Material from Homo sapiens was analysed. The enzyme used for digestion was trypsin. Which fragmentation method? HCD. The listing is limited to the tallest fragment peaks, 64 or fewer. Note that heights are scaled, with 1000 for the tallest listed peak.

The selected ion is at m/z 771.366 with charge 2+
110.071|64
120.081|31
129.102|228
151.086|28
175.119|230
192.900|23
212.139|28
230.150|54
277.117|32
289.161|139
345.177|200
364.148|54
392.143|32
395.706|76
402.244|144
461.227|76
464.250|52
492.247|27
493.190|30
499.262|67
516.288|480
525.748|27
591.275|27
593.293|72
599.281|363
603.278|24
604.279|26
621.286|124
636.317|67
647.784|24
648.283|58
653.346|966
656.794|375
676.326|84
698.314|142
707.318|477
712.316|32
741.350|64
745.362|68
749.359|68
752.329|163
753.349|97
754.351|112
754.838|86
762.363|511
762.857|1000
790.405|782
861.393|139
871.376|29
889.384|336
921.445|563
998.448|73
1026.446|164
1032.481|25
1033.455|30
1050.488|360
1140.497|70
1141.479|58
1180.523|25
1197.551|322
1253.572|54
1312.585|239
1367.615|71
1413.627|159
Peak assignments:
y1+	175.12
y2+	289.16
y3+	402.24
y4+	516.29
y5+	653.35
y6+	790.41
y6++	395.71
y7+	921.45
y7++	461.23
y8+	1050.49
y8++	525.75
y9+	1197.55
y9++	599.28
y10+	1312.59
y10++	656.79
y11+	1413.63
y11++	707.32
b2+	230.15
b3+	345.18
b4+	492.25
b5+	621.29
b6+	752.33
b7+	889.38
b8+	1026.45
b9+	1140.50
b10+	1253.57
b11+	1367.62
y4-NH3+	499.26
y5-NH3+	636.32
y8-H2O+	1032.48
y8-NH3+	1033.46
y9-NH3+	1180.52
y10-H2O++	647.78
y10-NH3++	648.28
y11-H2O++	698.31
b2-H2O+	212.14
b5-H2O+	603.28
b7-H2O+	871.38
a4+	464.25
a5+	593.29
a7+	861.39
a8+	998.45
prec-H2O++	762.36
prec-NH3++	762.86
int(FE)	277.12
int(TDF)	364.15
int(DFE)	392.14
int(TDFE)	493.19
immonium H	110.07
immonium F	120.08
Sequences that fit:
- KTDFEMHHNINR - 0.99
Molecular formula: C65H100N22O20S; Intensity explained: 91%; Bond coverage: 11 of 11; Protein match: Dedicator of cytokinesis protein 10 (DOCK10, Q96BY6); Protein's organism: Homo sapiens; Measured neutral mass: 1540.717 Da; Stretches of unproven order: none